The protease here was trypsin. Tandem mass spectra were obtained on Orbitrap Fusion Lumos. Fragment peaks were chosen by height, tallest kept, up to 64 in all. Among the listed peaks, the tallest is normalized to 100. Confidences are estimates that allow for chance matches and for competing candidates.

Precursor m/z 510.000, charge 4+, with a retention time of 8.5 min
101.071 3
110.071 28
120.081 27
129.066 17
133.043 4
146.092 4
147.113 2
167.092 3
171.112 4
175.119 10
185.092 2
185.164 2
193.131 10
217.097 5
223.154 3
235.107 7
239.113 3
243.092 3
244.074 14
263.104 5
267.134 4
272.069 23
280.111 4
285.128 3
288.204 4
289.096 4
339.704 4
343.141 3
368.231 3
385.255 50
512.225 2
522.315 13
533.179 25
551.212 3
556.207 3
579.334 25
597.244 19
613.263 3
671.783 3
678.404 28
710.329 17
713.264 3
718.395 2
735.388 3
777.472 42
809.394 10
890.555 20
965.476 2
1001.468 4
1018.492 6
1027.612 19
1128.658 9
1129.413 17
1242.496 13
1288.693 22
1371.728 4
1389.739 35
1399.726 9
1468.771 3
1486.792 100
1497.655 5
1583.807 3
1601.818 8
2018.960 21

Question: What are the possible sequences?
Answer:
* QC[Carbamidomethyl]FDPTC[Carbamidomethyl]THIVVGHPLR 99%

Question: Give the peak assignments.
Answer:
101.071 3 a1
110.071 28 immonium H
120.081 27 immonium F
129.066 17 ?
133.043 4 immonium C(cam)
146.092 4 ?
147.113 2 ?
167.092 3 ?
171.112 4 ?
175.119 10 y1
185.092 2 ?
185.164 2 ?
193.131 10 y3++
217.097 5 ?
223.154 3 ?
235.107 7 internal FD-CO
239.113 3 internal TH
243.092 3 ?
244.074 14 ?
263.104 5 internal FD
267.134 4 ?
272.069 23 b2-NH3
280.111 4 ?
285.128 3 ?
288.204 4 y2
289.096 4 b2
339.704 4 y6++
343.141 3 ?
368.231 3 y3-NH3
385.255 50 y3
512.225 2 internal C[Carbamidomethyl]THI
522.315 13 y4
533.179 25 b4-H2O
551.212 3 ?
556.207 3 ?
579.334 25 y5
597.244 19 internal PTC[Carbamidomethyl]TH
613.263 3 ?
671.783 3 b11-NH3++
678.404 28 y6
710.329 17 internal PTC[Carbamidomethyl]THI
713.264 3 ?
718.395 2 ?
735.388 3 y13-NH3++
777.472 42 y7
809.394 10 ?
890.555 20 y8
965.476 2 ?
1001.468 4 ?
1018.492 6 ?
1027.612 19 y9
1128.658 9 y10
1129.413 17 b9-H2O
1242.496 13 b10-H2O
1288.693 22 y11
1371.728 4 y12-H2O
1389.739 35 y12
1399.726 9 ?
1468.771 3 y13-H2O
1486.792 100 y13
1497.655 5 b13-H2O
1583.807 3 y14-H2O
1601.818 8 y14
2018.960 21 ?

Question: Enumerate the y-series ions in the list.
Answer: y1, y2, y3, y4, y5, y6, y7, y8, y9, y10, y11, y12, y13 and y14.